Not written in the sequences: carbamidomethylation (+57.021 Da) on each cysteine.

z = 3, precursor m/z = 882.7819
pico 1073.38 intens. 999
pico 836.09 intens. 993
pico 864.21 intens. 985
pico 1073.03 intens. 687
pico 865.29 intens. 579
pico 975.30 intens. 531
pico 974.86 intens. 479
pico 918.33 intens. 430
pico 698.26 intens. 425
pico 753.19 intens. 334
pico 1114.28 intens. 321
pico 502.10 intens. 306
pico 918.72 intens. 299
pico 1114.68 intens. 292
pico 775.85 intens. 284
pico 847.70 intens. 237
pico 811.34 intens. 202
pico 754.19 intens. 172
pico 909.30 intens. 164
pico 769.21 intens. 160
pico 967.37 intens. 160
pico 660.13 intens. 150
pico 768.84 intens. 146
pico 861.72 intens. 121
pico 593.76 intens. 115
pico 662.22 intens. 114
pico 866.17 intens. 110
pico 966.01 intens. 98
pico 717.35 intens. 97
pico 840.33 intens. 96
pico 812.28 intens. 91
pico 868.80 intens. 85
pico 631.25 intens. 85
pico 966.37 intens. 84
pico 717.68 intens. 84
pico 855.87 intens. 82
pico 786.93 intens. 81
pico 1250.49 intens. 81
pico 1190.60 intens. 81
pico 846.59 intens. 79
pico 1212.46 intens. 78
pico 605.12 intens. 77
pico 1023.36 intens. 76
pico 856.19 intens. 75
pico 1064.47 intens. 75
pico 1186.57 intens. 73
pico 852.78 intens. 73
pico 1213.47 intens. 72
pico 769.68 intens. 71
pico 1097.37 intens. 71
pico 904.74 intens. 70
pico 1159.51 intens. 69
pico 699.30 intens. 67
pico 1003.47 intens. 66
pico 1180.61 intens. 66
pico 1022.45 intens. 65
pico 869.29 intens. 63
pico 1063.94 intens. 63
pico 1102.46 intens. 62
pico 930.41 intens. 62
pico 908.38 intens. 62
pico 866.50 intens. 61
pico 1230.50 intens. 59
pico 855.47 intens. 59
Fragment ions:
| m/z | ion |
|---|---|
| 502.10 | y4 |
| 698.26 | y6 |
| 811.34 | y7 |
| 967.37 | y9 |
| 1190.60 | b10 |
| 840.33 | b15++ |
| 868.80 | b16++ |
| 918.33 | b17++ |
| 975.30 | b18++ |
| 1023.36 | b19++ |
| 1073.38 | b20++ |
| 1250.49 | b23++ |
| 909.30 | b17-H2O++ |
| 966.01 | b18-H2O++ |
| 1063.94 | b20-H2O++ |
| 699.30 | y6 13C |
| 812.28 | y7 13C |
Top hit: YLVTDDDRVIMASEAGVLPVPEEK
Estimated confidence: 90%
Elemental formula: C116H188N28O40S
Monoisotopic mass: 2645.3258 Da
Precursor error: -0.7 ppm
Cleavages seen: 8 of 23
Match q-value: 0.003

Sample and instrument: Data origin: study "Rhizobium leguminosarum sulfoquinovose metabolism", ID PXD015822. The sample derives from Rhizobium cf. leguminosarum. Sample details: material: whole cell lysate; treatment: sulfoquinovose. The digestion used trypsin. Spectra were acquired by CID fragmentation; the instrument was LTQ Orbitrap Elite. MS2 resolution: low (0.5 m/z tolerance).